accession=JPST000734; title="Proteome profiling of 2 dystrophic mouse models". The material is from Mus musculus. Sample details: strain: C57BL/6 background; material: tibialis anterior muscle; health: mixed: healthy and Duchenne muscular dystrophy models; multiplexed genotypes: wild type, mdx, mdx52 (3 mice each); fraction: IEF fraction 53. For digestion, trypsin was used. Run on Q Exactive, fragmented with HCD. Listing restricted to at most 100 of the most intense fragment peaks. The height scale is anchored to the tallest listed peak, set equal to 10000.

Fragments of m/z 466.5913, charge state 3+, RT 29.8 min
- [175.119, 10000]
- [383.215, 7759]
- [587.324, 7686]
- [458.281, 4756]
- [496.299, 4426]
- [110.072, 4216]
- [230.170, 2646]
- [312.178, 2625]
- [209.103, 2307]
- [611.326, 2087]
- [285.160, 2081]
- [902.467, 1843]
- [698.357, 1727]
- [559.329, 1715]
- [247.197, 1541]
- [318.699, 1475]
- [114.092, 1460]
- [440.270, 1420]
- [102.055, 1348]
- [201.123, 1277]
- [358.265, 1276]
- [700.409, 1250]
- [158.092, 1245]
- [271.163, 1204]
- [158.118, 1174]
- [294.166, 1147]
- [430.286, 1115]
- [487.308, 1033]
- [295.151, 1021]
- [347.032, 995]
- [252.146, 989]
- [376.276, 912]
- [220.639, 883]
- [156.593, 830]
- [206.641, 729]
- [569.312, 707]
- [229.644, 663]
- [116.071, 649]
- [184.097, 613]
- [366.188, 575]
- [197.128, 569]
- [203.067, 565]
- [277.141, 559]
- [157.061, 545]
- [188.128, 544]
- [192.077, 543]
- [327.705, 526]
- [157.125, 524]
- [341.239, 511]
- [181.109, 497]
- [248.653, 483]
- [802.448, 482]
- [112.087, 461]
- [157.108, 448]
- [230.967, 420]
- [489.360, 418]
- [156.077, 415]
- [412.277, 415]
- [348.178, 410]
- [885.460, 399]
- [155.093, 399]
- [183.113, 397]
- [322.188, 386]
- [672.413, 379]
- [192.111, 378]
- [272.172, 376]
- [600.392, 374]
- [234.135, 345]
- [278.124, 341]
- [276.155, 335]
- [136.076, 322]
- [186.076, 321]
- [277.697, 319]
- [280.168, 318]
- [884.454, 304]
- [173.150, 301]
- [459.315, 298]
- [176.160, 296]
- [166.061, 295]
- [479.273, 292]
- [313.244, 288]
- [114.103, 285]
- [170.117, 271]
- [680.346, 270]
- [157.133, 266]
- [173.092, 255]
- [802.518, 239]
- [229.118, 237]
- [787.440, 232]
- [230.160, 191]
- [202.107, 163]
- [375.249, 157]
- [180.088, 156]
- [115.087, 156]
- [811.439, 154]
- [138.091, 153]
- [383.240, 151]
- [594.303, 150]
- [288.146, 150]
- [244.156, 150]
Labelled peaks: {"102.055": "immonium E", "110.072": "immonium H", "112.087": "immonium R-NH3", "156.593": "y2²⁺", "157.108": "y1-H2O", "158.092": "y1-NH3", "175.119": "y1", "181.109": "internal-AH-CO", "183.113": "internal-LS-H2O", "192.111": "y3²⁺", "201.123": "internal-LS", "203.067": "internal-SD", "209.103": "internal-AH", "229.118": "internal-DI", "229.644": "b1²⁺", "230.170": "whole tag", "248.653": "y4²⁺", "285.160": "b2-H2O²⁺", "294.166": "b2²⁺", "295.151": "y2-NH3", "312.178": "y2", "322.188": "internal-IAH", "366.188": "y3-NH3", "383.215": "y3", "430.286": "a1", "458.281": "b1", "479.273": "y4-NH3", "496.299": "y4", "559.329": "a2", "569.312": "b2-H2O", "587.324": "b2", "594.303": "y5-NH3", "611.326": "y5", "672.413": "a3", "680.346": "y6-H2O", "698.357": "y6", "700.409": "b3", "787.440": "b4", "811.439": "y7", "884.454": "b5-H2O", "902.467": "b5"}
Top hit: [TMT6plex]-K[Succinyl]ELSDIAHR
Reliability: 90%
Modifications: a TMT 6/10/11-plex tag on the N-terminus and succinylation on K1 | Error: +0.5 ppm | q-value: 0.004 | Observed mass: 1396.752 Da